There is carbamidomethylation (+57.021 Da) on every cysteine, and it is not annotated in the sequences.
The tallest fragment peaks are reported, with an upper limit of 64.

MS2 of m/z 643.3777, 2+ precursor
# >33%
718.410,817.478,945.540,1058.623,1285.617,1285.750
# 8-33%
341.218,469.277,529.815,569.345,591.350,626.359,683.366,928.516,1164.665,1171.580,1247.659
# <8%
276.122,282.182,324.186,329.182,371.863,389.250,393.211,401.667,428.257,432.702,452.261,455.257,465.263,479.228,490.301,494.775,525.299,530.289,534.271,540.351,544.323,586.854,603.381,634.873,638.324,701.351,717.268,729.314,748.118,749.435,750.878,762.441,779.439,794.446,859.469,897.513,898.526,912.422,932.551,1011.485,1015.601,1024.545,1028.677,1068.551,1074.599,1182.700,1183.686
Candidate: NLLQVDLTK[+86.0368]R
Assignment confidence: 90%
Alternative assignments: none
Chemical formula: C56H100N16O18; Theoretical neutral mass: 1284.7402 Da; Share of listed intensity explained: 58%; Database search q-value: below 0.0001; Measured neutral mass: 1284.741 Da; Order taken from the database: N1-L2, K9-R10
Annotation: 389.250: y2; 490.301: y3; 603.381: y4; 718.410: y5; 817.478: y6; 945.540: y7; 1058.623: y8; 529.815: y8++; 341.218: b3; 469.277: b4; 683.366: b6; 897.513: b8; 928.516: y7-NH3; 779.439: b7-NH3; 634.873: p-NH3++; 1285.750: p

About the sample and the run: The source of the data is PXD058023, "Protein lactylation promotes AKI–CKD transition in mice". Sample species: Mus musculus. Sample details: material: kidney. Proteolysis: trypsin. Instrument for these spectra: timsTOF Pro. Fragment peaks have been charge-reduced to 1+ wherever their charge could be determined.